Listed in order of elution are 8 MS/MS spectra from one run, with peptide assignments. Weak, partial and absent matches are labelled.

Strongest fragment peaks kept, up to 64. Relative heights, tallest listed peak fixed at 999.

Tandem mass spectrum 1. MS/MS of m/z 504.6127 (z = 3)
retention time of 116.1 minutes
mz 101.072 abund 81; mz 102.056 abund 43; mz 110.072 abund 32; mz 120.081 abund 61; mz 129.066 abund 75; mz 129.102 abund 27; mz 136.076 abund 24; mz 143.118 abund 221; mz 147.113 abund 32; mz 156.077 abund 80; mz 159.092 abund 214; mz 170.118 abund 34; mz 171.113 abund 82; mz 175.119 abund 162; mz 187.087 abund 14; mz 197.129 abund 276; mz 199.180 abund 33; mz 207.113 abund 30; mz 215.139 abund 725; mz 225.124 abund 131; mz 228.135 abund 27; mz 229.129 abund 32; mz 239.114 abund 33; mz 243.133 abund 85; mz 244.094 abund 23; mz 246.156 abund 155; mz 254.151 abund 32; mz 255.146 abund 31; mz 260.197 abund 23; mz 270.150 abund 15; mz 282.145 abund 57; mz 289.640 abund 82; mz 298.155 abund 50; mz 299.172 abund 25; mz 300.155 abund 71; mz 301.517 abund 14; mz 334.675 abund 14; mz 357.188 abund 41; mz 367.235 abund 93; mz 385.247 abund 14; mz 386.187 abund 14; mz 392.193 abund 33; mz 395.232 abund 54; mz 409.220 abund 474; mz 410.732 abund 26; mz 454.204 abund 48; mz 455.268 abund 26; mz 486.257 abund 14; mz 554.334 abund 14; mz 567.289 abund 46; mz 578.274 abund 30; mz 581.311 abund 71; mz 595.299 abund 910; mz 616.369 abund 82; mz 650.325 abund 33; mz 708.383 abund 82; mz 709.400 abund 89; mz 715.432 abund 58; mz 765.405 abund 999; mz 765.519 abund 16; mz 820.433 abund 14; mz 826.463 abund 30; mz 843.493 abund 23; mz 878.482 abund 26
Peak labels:
- 147.113: y1
- 260.197: y2
- 616.369: y5
- 715.432: y6
- 843.493: y7
- 239.114: b2
- 454.204: b4
- 567.289: b5
- 334.675: b6++
- 129.102: y1-H2O
- 486.257: y4-NH3
- 826.463: y7-NH3
- 650.325: b6-H2O
- 298.155: a3
- 101.072: imm. Q
- 102.056: imm. E
- 110.072: imm. H
Rank 1: THSQLTQVINELK selected as M+1
Probability: 90%

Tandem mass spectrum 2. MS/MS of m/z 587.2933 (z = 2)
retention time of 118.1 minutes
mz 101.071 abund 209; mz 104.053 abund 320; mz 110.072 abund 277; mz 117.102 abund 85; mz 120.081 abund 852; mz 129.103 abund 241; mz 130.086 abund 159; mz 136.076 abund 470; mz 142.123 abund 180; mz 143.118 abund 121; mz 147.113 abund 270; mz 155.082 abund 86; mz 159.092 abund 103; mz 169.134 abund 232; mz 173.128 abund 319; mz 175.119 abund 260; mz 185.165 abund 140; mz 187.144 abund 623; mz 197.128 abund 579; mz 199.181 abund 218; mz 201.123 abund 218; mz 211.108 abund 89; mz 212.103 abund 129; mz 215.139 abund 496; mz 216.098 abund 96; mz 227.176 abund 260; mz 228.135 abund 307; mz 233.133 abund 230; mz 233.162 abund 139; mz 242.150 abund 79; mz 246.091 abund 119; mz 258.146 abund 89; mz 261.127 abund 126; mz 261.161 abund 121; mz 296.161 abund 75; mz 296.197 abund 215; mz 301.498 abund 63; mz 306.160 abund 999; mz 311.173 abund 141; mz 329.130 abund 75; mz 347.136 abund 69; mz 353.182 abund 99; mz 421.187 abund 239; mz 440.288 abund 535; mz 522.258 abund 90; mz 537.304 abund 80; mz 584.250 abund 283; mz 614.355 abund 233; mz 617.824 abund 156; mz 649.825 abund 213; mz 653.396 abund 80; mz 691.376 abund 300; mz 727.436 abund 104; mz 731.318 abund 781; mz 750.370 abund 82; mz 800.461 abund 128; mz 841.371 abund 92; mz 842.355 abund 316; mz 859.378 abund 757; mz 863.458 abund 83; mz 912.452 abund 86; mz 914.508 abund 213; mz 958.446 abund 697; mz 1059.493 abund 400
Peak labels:
- 175.119: y1
- 306.160: y2
- 421.187: y3
- 584.250: y4
- 731.318: y5
- 859.378: y6
- 958.446: y7
- 1059.493: y8
- 215.139: b2
- 841.371: y6-H2O
- 842.355: y6-NH3
- 197.128: b2-H2O
- 296.197: b3-H2O
- 187.144: a2
- 173.128: internal TV-CO
- 201.123: internal TV
- 228.135: internal VQ
- 101.071: imm. Q
- 104.053: imm. M
- 120.081: imm. F
- 136.076: imm. Y
Rank 1: ITVQFYDMR selected as M+1
Probability: 99%

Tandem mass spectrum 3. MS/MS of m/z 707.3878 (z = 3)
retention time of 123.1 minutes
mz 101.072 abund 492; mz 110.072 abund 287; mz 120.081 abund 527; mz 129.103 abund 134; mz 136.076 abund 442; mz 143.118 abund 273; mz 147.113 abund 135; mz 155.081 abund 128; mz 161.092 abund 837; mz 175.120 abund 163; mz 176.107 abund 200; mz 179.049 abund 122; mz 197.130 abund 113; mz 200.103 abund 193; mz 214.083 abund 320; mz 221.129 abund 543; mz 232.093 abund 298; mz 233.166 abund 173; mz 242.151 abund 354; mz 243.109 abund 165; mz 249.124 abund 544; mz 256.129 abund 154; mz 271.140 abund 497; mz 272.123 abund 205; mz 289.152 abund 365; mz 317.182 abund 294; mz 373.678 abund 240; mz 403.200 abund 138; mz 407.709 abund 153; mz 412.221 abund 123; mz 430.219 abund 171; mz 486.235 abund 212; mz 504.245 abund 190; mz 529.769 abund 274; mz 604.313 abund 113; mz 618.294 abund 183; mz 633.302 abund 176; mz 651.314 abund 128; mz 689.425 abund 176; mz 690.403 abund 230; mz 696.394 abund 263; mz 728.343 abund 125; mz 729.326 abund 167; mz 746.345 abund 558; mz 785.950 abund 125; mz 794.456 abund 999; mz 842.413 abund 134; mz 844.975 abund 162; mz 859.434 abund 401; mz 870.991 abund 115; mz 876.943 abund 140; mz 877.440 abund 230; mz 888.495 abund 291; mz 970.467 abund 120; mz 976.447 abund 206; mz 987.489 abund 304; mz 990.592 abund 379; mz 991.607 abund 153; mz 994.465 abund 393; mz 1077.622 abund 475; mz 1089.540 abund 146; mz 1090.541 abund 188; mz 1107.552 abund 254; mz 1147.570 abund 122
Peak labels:
- 175.120: y1
- 794.456: y6
- 990.592: y8
- 1077.622: y9
- 696.394: y12++
- 844.975: y15++
- 888.495: y16++
- 232.093: b3
- 785.950: y14-NH3++
- 214.083: b3-H2O
- 412.221: internal PVTN
- 101.072: imm. Q
- 110.072: imm. H
Rank 1: SSGISTPVTNVSPVHLQQIR
Probability: 90%

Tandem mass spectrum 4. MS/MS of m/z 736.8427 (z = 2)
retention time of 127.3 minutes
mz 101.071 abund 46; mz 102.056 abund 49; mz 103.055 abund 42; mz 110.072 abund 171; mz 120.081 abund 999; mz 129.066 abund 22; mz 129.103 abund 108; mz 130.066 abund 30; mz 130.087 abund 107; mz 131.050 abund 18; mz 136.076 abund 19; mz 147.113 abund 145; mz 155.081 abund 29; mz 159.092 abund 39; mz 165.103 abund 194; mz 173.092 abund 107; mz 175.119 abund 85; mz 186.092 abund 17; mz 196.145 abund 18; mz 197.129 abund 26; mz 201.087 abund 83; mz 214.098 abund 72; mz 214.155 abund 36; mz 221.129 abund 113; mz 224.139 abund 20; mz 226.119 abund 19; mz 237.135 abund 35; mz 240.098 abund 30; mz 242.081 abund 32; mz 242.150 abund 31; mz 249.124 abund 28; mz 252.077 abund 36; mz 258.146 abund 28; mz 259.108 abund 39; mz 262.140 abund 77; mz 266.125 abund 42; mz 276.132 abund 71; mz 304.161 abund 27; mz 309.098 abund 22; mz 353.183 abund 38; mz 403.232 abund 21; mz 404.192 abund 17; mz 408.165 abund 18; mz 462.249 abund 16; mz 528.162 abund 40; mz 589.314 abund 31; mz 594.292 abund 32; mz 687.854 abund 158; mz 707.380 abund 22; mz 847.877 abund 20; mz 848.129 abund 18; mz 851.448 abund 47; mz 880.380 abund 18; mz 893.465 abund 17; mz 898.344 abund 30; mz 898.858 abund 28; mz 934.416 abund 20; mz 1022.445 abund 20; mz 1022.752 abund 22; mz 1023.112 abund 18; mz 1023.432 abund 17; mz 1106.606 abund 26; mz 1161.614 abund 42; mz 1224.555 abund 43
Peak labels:
- 147.113: y1
- 594.292: y5
- 707.380: y6
- 893.465: y7
- 1224.555: y10
- 249.124: b2
- 129.103: y1-H2O
- 130.087: y1-NH3
- 221.129: a2
- 101.071: imm. Q
- 102.056: imm. E
- 120.081: imm. F
- 159.092: imm. W
Rank 1: TFSDEWLSMQTK
Probability: 65%

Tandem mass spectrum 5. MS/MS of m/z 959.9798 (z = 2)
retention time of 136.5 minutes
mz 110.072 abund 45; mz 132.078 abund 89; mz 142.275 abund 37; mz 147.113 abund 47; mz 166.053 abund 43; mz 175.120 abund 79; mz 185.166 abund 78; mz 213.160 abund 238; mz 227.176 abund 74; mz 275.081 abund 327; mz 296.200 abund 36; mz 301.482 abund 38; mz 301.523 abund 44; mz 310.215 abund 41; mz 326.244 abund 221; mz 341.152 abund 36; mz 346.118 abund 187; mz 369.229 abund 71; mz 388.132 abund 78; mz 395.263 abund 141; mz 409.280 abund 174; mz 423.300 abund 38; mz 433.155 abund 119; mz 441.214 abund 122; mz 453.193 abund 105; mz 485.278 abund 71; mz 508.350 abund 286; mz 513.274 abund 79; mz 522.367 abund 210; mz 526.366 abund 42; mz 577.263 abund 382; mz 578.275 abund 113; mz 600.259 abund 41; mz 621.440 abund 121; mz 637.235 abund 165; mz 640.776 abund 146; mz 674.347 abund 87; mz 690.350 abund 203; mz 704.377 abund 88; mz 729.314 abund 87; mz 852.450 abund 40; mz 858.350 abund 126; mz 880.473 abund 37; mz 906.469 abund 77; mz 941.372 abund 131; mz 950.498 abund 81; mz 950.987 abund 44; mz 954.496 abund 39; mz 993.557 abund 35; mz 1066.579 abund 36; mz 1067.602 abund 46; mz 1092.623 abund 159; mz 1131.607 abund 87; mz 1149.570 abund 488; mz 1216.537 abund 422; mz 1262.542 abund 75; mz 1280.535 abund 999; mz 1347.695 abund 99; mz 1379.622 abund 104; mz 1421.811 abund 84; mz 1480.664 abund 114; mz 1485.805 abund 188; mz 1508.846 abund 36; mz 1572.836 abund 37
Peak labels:
- 147.113: y1
- 577.263: y5
- 690.350: y6
- 1131.607: y10
- 1485.805: y14
- 1572.836: y15
- 275.081: b2
- 346.118: b3
- 433.155: b4
- 1421.811: y14-CH4SO
Rank 1: NC(+57.02)ASPSAVSQLILPDAM(+15.99)K selected as M+1
Probability: 65%

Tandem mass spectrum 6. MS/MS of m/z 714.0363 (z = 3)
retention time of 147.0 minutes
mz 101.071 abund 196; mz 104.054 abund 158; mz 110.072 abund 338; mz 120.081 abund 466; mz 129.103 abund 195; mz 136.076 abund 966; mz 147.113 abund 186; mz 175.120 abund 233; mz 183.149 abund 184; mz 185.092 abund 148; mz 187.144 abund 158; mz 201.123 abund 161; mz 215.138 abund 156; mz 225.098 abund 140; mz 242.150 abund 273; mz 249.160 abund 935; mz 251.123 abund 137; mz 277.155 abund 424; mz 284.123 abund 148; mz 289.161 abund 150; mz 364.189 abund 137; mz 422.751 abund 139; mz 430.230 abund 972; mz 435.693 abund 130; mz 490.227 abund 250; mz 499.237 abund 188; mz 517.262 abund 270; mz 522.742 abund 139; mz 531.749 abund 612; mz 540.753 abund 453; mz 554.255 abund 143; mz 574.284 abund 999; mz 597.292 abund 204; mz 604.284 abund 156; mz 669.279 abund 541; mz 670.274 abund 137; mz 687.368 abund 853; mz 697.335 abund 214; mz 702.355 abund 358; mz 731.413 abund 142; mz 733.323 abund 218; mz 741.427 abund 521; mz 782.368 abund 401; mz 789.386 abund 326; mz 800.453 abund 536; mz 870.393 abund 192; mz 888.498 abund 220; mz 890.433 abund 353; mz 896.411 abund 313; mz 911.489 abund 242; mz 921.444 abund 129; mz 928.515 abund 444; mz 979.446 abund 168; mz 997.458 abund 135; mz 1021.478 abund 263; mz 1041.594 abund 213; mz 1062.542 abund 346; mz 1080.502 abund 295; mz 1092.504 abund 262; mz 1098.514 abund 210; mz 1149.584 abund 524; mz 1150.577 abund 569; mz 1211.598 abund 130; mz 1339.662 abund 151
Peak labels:
- 147.113: y1
- 430.230: y4
- 517.262: y5
- 574.284: y6
- 687.368: y7
- 800.453: y8
- 928.515: y9
- 1041.594: y10
- 225.098: b2
- 554.255: b5
- 669.279: b6
- 782.368: b7
- 896.411: b8
- 997.458: b9
- 499.237: b9++
- 1098.514: b10
- 1211.598: b11
- 1339.662: b12
- 129.103: y1-H2O
- 911.489: y9-NH3
- 979.446: b9-H2O
- 490.227: b9-H2O++
- 1080.502: b10-H2O
- 540.753: b10-H2O++
- 597.292: b11-H2O++
- 185.092: internal SP
- 187.144: internal TL-CO
- 215.138: internal TL
- 242.150: internal LQ
- 284.123: internal PGE
- 101.071: imm. Q
- 110.072: imm. H
Rank 1: HSTEVDINTTLQILGSPGEK selected as M+1
Probability: 50%
Alternative assignments: HSTEVDINTTLQLLGSPGEK selected as M+1 - 50%
I/L variants: identical fragment masses.

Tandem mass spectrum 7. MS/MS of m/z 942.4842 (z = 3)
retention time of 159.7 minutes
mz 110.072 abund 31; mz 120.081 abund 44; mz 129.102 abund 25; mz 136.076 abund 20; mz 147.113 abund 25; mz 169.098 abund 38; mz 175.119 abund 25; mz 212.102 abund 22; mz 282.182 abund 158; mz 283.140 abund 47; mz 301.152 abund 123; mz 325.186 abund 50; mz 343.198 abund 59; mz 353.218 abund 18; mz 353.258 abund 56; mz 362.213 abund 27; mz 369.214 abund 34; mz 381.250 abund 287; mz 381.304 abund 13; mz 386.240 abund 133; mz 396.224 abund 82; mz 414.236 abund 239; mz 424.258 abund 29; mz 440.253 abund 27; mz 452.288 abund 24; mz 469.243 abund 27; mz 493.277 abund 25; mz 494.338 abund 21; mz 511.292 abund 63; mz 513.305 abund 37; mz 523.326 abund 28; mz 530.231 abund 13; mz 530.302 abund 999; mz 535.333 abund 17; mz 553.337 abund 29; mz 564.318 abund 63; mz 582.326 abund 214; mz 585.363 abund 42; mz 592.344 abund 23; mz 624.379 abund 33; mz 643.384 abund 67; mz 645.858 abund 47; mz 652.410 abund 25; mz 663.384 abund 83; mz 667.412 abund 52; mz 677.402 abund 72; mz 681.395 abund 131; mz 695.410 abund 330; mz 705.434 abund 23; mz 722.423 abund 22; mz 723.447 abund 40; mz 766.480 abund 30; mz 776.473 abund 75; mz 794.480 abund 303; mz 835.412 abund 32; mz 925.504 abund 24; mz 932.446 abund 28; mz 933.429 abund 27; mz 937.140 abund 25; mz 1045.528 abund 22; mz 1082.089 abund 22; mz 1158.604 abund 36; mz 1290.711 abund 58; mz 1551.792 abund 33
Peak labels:
- 147.113: y1
- 585.363: y5
- 722.423: y6
- 1290.711: y12
- 645.858: y12++
- 1082.089: y22++
- 129.102: y1-H2O
- 110.072: imm. H
- 120.081: imm. F
Rank 1: GAGSENFGLGVVSVSSSPSGVEVHPVLEK
Probability: 60%
Alternative assignments: APLGTAAYFQC(+57.02)LVRGSPRPTVSWYK - 5%
The evidence is split between these peptides.

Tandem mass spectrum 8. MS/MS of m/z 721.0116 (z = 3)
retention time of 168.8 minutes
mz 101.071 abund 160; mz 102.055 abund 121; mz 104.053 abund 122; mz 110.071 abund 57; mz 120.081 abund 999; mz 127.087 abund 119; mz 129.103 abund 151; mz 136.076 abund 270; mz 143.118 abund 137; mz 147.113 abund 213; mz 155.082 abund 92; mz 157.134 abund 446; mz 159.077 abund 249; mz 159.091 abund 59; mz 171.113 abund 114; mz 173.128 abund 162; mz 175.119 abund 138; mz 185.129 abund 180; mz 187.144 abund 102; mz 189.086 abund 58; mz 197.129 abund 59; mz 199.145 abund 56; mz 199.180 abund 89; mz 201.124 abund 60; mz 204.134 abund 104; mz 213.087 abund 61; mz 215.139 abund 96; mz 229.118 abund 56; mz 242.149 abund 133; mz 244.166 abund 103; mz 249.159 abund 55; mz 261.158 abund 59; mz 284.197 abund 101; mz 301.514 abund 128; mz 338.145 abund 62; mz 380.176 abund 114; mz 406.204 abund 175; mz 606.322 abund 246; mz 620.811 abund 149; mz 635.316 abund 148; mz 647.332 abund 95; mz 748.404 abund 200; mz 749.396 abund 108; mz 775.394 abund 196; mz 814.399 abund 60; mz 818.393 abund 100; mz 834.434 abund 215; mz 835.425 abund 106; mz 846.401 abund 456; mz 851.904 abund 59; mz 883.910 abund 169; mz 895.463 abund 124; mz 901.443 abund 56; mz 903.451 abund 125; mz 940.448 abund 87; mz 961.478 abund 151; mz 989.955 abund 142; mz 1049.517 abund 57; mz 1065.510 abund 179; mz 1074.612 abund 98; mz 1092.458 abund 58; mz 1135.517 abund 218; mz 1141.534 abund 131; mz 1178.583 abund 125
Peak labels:
- 175.119: y1
- 406.204: y4
- 606.322: y6
- 834.434: y8
- 1135.517: y10
- 338.145: b3
- 635.316: b6
- 748.404: b7
- 895.463: b8
- 1141.534: b10
- 903.451: y16-H2O++
- 102.055: a1
- 104.053: imm. M
- 110.071: imm. H
- 120.081: imm. F
Rank 1: EHAPSIIFMDE(+57.02)IDSIGSSR
Probability: 85%

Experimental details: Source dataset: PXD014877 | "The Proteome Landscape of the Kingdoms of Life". Proteins were subjected to digestion with trypsin. Acquired on Q Exactive with HCD.